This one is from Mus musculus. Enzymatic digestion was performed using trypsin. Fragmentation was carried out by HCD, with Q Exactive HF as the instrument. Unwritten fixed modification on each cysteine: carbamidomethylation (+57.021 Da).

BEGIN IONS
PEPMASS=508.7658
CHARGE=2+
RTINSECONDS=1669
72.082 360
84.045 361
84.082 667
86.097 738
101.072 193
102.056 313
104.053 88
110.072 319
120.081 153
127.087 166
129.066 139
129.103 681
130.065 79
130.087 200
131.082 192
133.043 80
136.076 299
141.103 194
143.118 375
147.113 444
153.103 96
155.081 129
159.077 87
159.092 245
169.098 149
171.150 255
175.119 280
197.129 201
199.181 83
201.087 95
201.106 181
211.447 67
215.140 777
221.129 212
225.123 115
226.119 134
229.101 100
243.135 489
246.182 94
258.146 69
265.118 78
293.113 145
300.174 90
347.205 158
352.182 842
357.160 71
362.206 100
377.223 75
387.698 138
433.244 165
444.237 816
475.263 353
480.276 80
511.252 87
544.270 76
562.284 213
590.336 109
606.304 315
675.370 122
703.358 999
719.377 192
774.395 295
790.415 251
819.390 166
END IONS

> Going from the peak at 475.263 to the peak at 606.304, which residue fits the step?
That is a gap of 131.041, so it matches methionine (M) (residue mass 131.040).

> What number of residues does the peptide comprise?
Residue count: 9.

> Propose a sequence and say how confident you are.
ELAPMQTAR (0.90)

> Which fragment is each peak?
m/z 84.045: imm. E-H2O
m/z 86.097: imm. L/I
m/z 101.072: imm. Q
m/z 102.056: a1
m/z 104.053: imm. M
m/z 141.103: AP-CO internal
m/z 169.098: AP internal
m/z 175.119: y1
m/z 201.106: PM-CO internal
m/z 215.140: a2
m/z 225.123: b2-H2O
m/z 229.101: PM internal
m/z 243.135: b2
m/z 347.205: y3
m/z 352.182: y6 2+
m/z 357.160: PMQ internal
m/z 387.698: y7 2+
m/z 475.263: y4
m/z 606.304: y5
m/z 703.358: y6
m/z 774.395: y7
Likely co-fragmented peptide: AGPAENVMVK (2+, m/z 508.27): b2 129.066, y1 147.113, b3 226.119, y2 246.182, y3 377.223, y5 590.336, y6 719.377, y7 790.415